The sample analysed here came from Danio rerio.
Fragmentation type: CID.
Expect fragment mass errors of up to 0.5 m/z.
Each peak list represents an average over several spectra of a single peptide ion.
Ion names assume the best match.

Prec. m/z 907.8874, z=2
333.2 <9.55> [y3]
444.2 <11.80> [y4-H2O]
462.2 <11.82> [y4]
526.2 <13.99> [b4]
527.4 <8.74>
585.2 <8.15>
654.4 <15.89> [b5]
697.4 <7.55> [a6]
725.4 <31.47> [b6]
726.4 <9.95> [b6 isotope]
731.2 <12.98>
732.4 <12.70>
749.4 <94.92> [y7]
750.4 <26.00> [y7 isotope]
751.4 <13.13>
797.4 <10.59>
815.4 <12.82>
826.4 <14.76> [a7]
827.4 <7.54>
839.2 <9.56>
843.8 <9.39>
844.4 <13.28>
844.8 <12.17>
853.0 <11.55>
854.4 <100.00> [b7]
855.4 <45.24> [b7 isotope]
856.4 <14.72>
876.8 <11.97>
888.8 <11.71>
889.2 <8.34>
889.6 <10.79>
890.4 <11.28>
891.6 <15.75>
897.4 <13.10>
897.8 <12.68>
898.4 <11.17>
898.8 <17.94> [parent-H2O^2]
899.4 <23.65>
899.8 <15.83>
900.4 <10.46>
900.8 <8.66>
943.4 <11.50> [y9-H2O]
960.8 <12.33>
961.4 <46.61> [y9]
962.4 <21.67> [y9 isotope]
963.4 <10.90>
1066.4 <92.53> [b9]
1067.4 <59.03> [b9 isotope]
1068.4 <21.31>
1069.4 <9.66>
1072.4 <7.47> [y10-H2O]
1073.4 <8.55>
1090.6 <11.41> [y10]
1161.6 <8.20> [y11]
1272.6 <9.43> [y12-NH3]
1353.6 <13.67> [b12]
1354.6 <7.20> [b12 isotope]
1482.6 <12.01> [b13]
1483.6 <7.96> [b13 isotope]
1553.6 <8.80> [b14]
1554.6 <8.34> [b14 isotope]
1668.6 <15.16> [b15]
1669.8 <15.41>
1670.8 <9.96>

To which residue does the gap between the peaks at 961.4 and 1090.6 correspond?
The residue matching the gap of 129.2 is glutamate (E), residue mass 129.0.

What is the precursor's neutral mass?
1813.760 Da, the result of (m/z minus 1.00728) times 2.

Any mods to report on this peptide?
Yes, specifically cyclisation to pyroglutamate on Q1.

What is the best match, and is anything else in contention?
Q[-17.0265]REEQAEPDGTEEADK, 0.99

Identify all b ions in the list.
b4, b5, b6, b7, b9, b12, b13, b14 and b15.

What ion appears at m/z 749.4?
You are looking at y7 at m/z 749.4, which corresponds to the last 7 residues (GTEEADK), charge 1+.